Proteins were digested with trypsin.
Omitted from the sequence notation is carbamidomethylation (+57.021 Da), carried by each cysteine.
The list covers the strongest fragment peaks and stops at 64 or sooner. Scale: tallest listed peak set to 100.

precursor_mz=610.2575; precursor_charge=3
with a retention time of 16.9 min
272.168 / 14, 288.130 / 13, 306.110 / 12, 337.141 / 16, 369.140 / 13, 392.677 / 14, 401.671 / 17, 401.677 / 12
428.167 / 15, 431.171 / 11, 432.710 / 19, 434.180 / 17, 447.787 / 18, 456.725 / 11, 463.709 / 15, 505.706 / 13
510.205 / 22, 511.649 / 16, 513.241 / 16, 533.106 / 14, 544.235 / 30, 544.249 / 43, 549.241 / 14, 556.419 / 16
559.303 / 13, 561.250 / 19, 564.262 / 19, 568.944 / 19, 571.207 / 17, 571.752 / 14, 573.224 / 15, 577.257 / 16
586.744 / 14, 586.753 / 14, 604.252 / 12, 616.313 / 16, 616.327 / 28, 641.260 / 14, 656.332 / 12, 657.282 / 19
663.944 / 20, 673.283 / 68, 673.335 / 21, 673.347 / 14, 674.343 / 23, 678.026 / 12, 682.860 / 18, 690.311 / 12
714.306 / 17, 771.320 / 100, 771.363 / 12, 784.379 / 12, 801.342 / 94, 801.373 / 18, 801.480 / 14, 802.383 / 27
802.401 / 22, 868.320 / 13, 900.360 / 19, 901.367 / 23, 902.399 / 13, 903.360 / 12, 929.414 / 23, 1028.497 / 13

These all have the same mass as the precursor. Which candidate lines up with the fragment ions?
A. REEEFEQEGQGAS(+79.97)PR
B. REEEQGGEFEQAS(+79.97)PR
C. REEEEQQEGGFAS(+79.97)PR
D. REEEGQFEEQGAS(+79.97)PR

REEEEQQEGGFAS(+79.97)PR (C).

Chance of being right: 0.99
Interpreted peaks: 272.168 [y2], 510.205 [y4], 657.282 [y5], 714.306 [y6], 771.320 [y7], 900.360 [y8], 544.235 [b4], 673.283 [b5], 337.141 [b5^2+], 801.342 [b6], 929.414 [b7], 586.744 [b10^2+], 559.303 [y5-H3PO4], 616.327 [y6-H3PO4], 673.347 [y7-H3PO4], 802.383 [y8-H3PO4], 505.706 [y9-H2O^2+], 604.252 [prec-H2O^3+]